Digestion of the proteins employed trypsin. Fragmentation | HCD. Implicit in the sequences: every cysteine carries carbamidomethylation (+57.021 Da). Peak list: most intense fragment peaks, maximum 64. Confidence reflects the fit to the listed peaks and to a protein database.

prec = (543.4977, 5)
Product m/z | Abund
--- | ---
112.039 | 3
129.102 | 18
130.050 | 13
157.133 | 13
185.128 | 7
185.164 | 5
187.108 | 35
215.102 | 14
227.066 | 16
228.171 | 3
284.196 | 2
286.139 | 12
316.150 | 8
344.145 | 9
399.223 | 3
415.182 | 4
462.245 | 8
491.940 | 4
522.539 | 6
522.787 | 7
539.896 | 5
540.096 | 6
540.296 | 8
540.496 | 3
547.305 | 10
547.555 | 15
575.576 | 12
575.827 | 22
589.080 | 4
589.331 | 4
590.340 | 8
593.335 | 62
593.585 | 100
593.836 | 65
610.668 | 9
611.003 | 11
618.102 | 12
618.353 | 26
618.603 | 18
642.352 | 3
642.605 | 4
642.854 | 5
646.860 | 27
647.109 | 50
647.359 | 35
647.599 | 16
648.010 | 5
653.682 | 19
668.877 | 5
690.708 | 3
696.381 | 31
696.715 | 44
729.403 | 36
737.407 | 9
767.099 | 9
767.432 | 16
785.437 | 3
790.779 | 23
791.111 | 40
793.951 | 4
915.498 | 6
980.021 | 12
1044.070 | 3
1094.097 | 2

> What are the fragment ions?
ion	m/z
y3	462.245
y4	590.340
y10++	668.877
y11++	737.407
y11+++	491.940
y12++	793.951
y14++	915.498
y14+++	610.668
y15++	980.021
y15+++	653.682
y16++	1044.070
y16+++	696.381
y17+++	729.403
y18+++	767.099
y19+++	790.779
b1	130.050
b3	344.145
b4	415.182
y12-NH3++	785.437
b2-H2O	227.066
a3	316.150
precursor-H2O^5	539.896
precursor-NH3^5	540.096
internal VAI	284.196
internal DVA	286.139
internal DVAI	399.223
precursor-NH3^5 13C	540.296
precursor-NH3^5 13C2	540.496
y14+++ 13C	611.003
y16+++ 13C	696.715
y18+++ 13C	767.432
y19+++ 13C	791.111

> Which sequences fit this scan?
[Acetyl]-SDVAIVKEGWLHKRGEYIKTWR (confidence 0.99)

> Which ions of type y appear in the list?
y3, y4, y10, y11, y12, y14, y15, y16, y17, y18 and y19.